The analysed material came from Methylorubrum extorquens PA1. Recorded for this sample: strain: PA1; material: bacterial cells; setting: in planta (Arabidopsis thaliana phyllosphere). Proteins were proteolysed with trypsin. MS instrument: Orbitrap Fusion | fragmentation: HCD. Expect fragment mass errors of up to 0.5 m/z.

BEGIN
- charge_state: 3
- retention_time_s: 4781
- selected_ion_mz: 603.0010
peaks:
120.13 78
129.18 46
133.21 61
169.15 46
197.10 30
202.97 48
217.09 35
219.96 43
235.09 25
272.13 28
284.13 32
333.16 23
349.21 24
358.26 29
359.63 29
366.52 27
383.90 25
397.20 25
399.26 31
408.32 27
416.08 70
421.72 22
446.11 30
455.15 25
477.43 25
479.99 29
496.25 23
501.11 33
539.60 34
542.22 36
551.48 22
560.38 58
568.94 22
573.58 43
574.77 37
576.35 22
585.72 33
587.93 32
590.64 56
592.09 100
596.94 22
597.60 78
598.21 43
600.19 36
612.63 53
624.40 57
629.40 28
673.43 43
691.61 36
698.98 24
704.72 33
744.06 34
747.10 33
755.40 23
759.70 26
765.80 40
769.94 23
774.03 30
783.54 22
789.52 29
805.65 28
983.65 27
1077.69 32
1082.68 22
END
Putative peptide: KALGQNFLFDLNLTGR, 90%
Monoisotopic mass: 1805.9788 Da
Explained intensity: 16%
Backbone bonds with an ion: 6 of 15
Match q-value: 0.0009
Organism: Methylorubrum extorquens
Order taken from the database: K1-N6, L8-D10, T14-R16
Fragment annotation:
y3	333.16
y4	446.11
y5	560.38
y6	673.43
y10++	598.21
b7	759.70
b11++	624.40
immonium F	120.13